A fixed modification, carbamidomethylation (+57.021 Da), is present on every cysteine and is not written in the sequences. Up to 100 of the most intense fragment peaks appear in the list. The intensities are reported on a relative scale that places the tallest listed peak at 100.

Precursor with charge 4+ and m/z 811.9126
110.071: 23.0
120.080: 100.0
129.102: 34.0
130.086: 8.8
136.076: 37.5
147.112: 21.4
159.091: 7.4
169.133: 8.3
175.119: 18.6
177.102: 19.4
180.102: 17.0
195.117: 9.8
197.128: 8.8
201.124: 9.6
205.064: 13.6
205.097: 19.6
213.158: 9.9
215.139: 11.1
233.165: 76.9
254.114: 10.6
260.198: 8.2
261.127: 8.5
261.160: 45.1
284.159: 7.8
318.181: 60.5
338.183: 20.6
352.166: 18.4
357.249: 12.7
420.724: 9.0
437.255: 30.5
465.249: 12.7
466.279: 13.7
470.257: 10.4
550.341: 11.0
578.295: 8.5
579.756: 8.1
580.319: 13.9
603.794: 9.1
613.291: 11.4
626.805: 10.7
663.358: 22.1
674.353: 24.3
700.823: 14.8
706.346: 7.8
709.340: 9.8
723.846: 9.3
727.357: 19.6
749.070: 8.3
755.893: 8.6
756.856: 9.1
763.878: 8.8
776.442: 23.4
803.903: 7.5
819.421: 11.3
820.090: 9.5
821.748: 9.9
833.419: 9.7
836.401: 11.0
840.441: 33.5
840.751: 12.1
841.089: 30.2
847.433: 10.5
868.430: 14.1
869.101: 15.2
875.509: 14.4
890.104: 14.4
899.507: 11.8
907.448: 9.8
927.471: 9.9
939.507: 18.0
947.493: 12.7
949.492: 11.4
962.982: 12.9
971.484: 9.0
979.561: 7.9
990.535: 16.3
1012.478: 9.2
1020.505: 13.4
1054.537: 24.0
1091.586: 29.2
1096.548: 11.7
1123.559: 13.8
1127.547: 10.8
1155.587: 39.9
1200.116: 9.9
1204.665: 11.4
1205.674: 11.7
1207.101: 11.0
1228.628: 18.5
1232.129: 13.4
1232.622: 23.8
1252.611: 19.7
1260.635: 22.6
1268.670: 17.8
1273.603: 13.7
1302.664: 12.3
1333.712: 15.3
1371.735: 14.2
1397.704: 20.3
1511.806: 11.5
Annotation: 175.119 = y1 +R; 338.183 = y2 +Y; 466.279 = y3 +K; 580.319 = y4 +N; 727.357 = y5 +M(+15.99); 840.441 = y6 +L; 420.724 = y6 2+; 939.507 = y7 +V; 470.257 = y7 2+; 1054.537 = y8 +D; 1155.587 = y9 +T; 578.295 = y9 2+; 1268.670 = y10 +I; 1397.704 = y11 +E; 755.893 = y12 2+ +I; 962.982 = y15 2+ +HNY; 1020.505 = y16 2+ +D; 1232.129 = y21 2+; 821.748 = y21 3+; 1260.635 = y22 2+ +G; 840.751 = y22 3+; 927.471 = y24 3+ +LM(+15.99); 261.160 = b2 +LF; 318.181 = b3 +G; 465.249 = b4 +F; 663.358 = y5-CH4SO; 776.442 = y6-CH4SO; 875.509 = y7-CH4SO; 990.535 = y8-CH4SO; 1091.586 = y9-CH4SO; 1204.665 = y10-CH4SO; 1333.712 = y11-CH4SO; 1200.116 = y21-CH4SO 2+; 1228.628 = y22-CH4SO 2+; 1302.664 = b13-H2O; 233.165 = a2; 437.255 = a4; 177.102 = internal FG-CO; 197.128 = internal IT-H2O; 205.064 = internal M(+15.99)G; 205.097 = internal FG; 213.158 = internal LV; 215.139 = internal IT; 261.127 = internal LM(+15.99); 352.166 = internal FGF; 110.071 = H immonium; 120.080 = F immonium; 136.076 = Y immonium; 841.089 = y22 3+ iso1; 1205.674 = y10-CH4SO iso1; 1232.622 = y21 2+ iso1
First choice: LFGFLM(+15.99)GPGGLVDHNYIEITDVLM(+15.99)NKYR
Reliability: 99%
Molecular formula: C148H226N36O42S2
Mass error: +3.6 ppm
Matched intensity: 66%
Bonds covered: 19 of 27
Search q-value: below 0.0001
From protein: Pyrophosphate--fructose 6-phosphate 1-phosphotransferase (pfp, A0A2M8TLD3)
Position in protein: 102-129
Order taken from the database: L1-F2, L5-M6, P8-V12, H14-Y16

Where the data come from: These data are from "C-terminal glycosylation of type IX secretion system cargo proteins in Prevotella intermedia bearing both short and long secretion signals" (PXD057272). Taxonomy: Prevotella intermedia ATCC 25611 = DSM 20706. The sample: strain: ATCC 25611; medium: brain-heart infusion and tryptic soy broth with hemin, vitamin K and cysteine; time: 24 h growth. Protease: trypsin. The mass spectrometer used for acquisition was Orbitrap Fusion Lumos.